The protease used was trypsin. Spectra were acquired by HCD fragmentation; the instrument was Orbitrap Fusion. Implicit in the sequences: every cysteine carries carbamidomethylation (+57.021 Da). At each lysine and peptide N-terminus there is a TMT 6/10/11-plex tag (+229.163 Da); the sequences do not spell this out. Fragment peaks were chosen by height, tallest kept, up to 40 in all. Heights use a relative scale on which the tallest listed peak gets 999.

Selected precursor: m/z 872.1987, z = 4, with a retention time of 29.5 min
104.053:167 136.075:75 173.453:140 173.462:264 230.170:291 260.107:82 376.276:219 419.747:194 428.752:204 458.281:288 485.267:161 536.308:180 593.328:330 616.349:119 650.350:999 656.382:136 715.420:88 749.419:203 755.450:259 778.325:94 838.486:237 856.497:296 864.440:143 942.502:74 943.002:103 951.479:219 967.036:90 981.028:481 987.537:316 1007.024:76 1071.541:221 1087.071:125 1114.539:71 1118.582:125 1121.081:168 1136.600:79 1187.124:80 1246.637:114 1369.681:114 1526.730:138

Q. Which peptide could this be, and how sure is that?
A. IDPTVTMM(ox)Q(-nh3)VEEKPDVTYSDVGGCK [0.85] or none of these [0.15]

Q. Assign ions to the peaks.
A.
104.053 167 Imm-M
136.075 75 Imm-Y
173.453 140 unknown
173.462 264 unknown
230.170 291 whole tag
260.107 82 unknown
376.276 219 y1
419.747 194 unknown
428.752 204 unknown
458.281 288 b2
485.267 161 unknown
536.308 180 y2
593.328 330 y3
616.349 119 int(EEK)
650.350 999 y4
656.382 136 b4
715.420 88 int(VEEK)
749.419 203 y5
755.450 259 b5
778.325 94 unknown
838.486 237 b6-H2O
856.497 296 b6
864.440 143 y6
942.502 74 y13²⁺
943.002 103 y13²⁺ isotope
951.479 219 y7
967.036 90 unknown
981.028 481 unknown
987.537 316 b7
1007.024 76 y14²⁺
1071.541 221 y15²⁺
1087.071 125 unknown
1114.539 71 y8
1118.582 125 unknown
1121.081 168 y16²⁺
1136.600 79 unknown
1187.124 80 unknown
1246.637 114 unknown
1369.681 114 unknown
1526.730 138 y12

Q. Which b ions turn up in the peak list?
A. b2, b4, b5, b6 and b7.